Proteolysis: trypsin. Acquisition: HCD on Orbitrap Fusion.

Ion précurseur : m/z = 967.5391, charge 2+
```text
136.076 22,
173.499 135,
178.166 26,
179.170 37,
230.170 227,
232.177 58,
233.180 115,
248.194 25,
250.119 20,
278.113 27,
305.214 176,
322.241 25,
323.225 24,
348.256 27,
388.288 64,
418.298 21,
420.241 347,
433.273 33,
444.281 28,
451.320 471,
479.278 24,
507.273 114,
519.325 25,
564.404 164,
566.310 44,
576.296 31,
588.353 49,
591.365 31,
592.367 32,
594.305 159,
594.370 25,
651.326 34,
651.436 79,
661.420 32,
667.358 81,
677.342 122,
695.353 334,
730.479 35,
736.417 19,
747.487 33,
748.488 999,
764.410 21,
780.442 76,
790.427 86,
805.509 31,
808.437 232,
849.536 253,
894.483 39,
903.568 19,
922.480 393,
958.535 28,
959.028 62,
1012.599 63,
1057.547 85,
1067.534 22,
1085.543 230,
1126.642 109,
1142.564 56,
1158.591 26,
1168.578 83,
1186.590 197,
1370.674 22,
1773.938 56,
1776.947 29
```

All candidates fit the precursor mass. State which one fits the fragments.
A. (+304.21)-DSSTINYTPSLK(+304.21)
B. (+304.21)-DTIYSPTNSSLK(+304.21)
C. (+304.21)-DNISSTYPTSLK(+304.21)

The answer is A, (+304.21)-DSSTINYTPSLK(+304.21). Count of matched b and y ions: 16 for A, 5 for B and 9 for C.

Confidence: 0.99
Matched peaks:
immonium Y: 136.076
int. NY-CO: 250.119
int. NY: 278.113
tag ion: 305.214
b1+: 420.241
y1+: 451.320
a2+: 479.278
b2+: 507.273
y2+: 564.404
a3+: 566.310
b3-H2O+: 576.296
b3+: 594.305
y3+: 651.436
a4+: 667.358
b4-H2O+: 677.342
b4+: 695.353
y4-H2O+: 730.479
y4+: 748.488
a5+: 780.442
b5-H2O+: 790.427
b5+: 808.437
y5+: 849.536
a6+: 894.483
b6+: 922.480
precursor-H2O++: 958.535
precursor-NH3++: 959.028
y6+: 1012.599
a7+: 1057.547
b7-H2O+: 1067.534
b7+: 1085.543
y7+: 1126.642
a8+: 1158.591
b8-H2O+: 1168.578
b8+: 1186.590
b10+: 1370.674